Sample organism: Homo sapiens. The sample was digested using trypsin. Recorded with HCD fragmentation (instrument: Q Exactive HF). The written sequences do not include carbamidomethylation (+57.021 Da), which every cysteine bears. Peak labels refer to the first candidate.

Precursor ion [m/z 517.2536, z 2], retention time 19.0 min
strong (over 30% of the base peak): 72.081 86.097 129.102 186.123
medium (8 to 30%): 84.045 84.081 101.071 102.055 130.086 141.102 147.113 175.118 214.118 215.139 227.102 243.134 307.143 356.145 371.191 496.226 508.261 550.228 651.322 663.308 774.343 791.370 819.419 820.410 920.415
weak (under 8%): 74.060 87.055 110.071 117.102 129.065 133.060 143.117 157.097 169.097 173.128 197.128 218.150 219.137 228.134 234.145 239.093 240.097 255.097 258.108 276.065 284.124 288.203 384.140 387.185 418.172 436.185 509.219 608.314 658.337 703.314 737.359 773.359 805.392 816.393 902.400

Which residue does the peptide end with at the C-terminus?
Lysine (K).

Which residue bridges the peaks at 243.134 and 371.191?
The match is glutamine (Q): gap 128.057, residue mass 128.059.

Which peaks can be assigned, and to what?
immonium L/I at 86.10 | y1-H2O+ at 129.10 | a2+ at 215.14 | y6+ at 791.37 | immonium Q at 101.07 | b2+ at 243.13 | immonium K-NH3 at 84.08 | y5+ at 663.31 | y1+ at 147.11 | y7+ at 920.42 | y6-NH3+ at 774.34 | immonium E-H2O at 84.05 | y4+ at 550.23 | y2+ at 307.14 | y1-NH3+ at 130.09 | immonium E at 102.06 | b3+ at 371.19 | y6-H2O+ at 773.36 | immonium N at 87.06 | y6-H2O++ at 387.19 | y3+ at 436.19 | y7-H2O+ at 902.40 | y3-H2O+ at 418.17

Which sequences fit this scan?
IEQLNECK 0.99

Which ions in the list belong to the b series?
b2 and b3.

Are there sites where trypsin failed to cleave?
Missed sites: 0.

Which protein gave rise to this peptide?
Serine/threonine-protein phosphatase 2A catalytic subunit alpha isoform (PPP2CA, P67775), residues 14 to 21.